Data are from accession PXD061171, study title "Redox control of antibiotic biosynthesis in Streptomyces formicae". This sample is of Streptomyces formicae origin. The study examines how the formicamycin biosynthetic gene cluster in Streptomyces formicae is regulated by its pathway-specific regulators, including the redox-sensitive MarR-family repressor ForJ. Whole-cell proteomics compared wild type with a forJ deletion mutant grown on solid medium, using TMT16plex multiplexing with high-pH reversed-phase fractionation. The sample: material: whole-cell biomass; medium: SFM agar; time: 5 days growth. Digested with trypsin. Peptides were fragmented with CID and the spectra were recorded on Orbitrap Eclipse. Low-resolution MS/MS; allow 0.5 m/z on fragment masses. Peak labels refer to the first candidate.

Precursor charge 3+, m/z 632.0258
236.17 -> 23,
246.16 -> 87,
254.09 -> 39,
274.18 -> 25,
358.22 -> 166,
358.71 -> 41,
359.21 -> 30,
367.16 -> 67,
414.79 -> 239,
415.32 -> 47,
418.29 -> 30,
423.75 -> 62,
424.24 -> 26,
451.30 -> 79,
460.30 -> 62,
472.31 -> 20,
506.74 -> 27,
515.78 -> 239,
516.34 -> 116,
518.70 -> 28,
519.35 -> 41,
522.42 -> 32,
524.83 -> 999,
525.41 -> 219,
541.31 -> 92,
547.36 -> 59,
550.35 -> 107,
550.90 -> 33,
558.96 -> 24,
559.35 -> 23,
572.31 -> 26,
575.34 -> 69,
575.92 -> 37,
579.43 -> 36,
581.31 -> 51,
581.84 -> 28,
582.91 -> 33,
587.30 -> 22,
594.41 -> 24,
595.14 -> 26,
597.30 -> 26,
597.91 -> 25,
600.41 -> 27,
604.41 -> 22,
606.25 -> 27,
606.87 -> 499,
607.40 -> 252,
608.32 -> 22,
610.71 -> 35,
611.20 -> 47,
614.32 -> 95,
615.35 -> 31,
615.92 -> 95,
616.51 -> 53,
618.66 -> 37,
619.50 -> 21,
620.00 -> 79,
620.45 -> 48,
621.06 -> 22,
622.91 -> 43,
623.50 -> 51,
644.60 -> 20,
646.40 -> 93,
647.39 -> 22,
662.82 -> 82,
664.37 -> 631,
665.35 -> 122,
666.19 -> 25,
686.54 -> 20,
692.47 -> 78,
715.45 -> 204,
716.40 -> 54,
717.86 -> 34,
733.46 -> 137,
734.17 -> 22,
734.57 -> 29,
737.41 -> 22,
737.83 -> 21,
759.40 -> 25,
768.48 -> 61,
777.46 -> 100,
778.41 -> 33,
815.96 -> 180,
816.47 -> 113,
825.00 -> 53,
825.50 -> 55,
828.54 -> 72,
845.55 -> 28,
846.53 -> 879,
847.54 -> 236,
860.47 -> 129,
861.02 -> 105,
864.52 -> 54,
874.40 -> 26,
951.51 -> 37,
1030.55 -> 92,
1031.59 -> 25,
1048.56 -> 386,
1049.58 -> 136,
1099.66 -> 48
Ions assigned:
246.16 → y2 +AR
460.30 → y4 +TI
607.40 → y5 +M[Oxidation]
664.37 → y6 +G
777.46 → y7 +L
864.52 → y8 +S
951.51 → y9 +S
1048.56 → y10 +P
524.83 → y10(2+)
581.31 → y11(2+) +L
418.29 → b1 +[TMTpro]-L
547.36 → b2 +E
646.40 → b3 +V
733.46 → b4 +S
846.53 → b5 +L
860.47 → b14(2+)
715.45 → b4-H2O
828.54 → b5-H2O
550.35 → b8-H2O(2+)
606.87 → b9-H2O(2+)
815.96 → b13-H2O(2+)
519.35 → a2
515.78 → b7(2+) or y10-H2O(2+)
615.92 → b9(2+) or y12-H2O(2+)
1030.55 → b7 or y10-H2O
608.32 → y5 isotope
665.35 → y6 isotope
716.40 → b4-H2O isotope
778.41 → y7 isotope
847.54 → b5 isotope
1049.58 → y10 isotope
Possible peptides:
* [TMTpro]-LEVSLPSSLGM[Oxidation]TIAR 0.50
* [TMTpro]-LEVSLPSSLGM[Oxidation]TLAR 0.50
Observed mass: 1893.056 Da